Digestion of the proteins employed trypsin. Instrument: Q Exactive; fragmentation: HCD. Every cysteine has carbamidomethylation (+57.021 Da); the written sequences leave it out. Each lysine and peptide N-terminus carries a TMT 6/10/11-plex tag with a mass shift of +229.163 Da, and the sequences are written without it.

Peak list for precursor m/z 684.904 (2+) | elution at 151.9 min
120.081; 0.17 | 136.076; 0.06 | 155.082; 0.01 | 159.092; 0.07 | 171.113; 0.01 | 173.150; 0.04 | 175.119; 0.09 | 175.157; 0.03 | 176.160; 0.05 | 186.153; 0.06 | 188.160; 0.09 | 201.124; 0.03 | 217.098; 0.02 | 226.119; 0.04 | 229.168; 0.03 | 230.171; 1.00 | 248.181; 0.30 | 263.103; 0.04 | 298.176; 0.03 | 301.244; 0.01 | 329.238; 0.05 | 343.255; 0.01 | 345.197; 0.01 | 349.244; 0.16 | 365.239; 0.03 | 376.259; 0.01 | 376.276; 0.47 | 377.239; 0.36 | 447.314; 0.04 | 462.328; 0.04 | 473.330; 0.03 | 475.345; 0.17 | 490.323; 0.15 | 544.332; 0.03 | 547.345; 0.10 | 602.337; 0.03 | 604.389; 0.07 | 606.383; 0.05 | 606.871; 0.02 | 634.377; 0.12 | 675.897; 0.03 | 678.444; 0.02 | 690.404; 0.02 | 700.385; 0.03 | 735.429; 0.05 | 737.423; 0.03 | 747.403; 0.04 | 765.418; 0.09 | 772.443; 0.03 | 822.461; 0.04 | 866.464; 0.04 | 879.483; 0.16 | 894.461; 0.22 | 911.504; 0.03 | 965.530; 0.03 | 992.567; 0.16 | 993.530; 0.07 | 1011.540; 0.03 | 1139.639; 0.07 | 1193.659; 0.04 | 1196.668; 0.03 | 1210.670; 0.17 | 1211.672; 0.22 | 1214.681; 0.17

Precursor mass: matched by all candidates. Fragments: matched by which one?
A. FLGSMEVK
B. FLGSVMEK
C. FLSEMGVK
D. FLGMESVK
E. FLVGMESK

FLGSMEVK, labeled A.

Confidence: 0.99
Matched peaks: 120.081 -> imm F, 171.113 -> internal LG, 230.171 -> intact tag, 349.244 -> a1+, 376.276 -> y1+, 377.239 -> b1+, 462.328 -> a2+, 475.345 -> y2+, 490.323 -> b2+, 547.345 -> b3+, 604.389 -> y3+, 606.383 -> a4+, 634.377 -> b4+, 675.897 -> precursor-H2O++, 735.429 -> y4+, 737.423 -> a5+, 747.403 -> b5-H2O+, 765.418 -> b5+, 822.461 -> y5+, 866.464 -> a6+, 879.483 -> y6+, 894.461 -> b6+, 965.530 -> a7+, 992.567 -> y7+, 993.530 -> b7+